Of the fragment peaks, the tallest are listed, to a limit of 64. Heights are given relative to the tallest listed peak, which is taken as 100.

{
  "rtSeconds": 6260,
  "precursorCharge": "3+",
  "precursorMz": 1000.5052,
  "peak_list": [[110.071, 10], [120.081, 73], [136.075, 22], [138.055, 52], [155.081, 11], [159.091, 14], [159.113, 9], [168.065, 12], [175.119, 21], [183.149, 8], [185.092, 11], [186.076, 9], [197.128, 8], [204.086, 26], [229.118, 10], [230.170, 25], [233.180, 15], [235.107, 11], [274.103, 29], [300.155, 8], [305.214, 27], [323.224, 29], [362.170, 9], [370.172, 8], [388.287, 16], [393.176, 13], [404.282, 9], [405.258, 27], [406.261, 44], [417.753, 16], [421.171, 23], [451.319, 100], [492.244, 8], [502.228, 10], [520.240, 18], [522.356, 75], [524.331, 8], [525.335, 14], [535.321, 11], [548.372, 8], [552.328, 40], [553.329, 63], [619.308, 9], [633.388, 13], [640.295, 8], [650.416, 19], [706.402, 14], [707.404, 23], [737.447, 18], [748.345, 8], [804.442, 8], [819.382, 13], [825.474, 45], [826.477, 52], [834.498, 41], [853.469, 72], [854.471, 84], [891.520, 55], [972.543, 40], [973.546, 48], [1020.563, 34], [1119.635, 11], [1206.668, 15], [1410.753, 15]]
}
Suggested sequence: SADFVVEAIGDDVGTLGFSVEGPSQAK[+304.2071] (very high, 99%)
Modified residues: a TMTpro tag on K27
Chemical formula: C126[13C]7H208N30[15N]2O46
Matched intensity: 42%
Cleavages seen: 16 of 26
Protein: Filamin-A (FLNA, P21333)
Location: 594-620
Species: Homo sapiens
Neutral mass: 2998.494 Da
Order not fixed by the main ion series: S1-D3, I9-L16, G17-F18
Peaks accounted for: immonium F (120.081); b3 (274.103); int(VEA) (300.155); cleaved tag (305.214); int(DFV) (362.170); int(GPSQ) (370.172); a4 (393.176); y5 2+ (417.753); b4 (421.171); y1 (451.319); a5 (492.244); b5-H2O (502.228); b5 (520.240); y2 (522.356); b6 (619.308); y3-NH3 (633.388); y3 (650.416); y4 (737.447); b7 (748.345); b8 (819.382); y5 (834.498); y6 (891.520); y7 (1020.563); y8 (1119.635); y9 (1206.668); y11 (1410.753)

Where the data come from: The sample material stems from Homo sapiens. Enzymatic digestion was performed using trypsin. Instrument and fragmentation method: Orbitrap Exploris 480, HCD.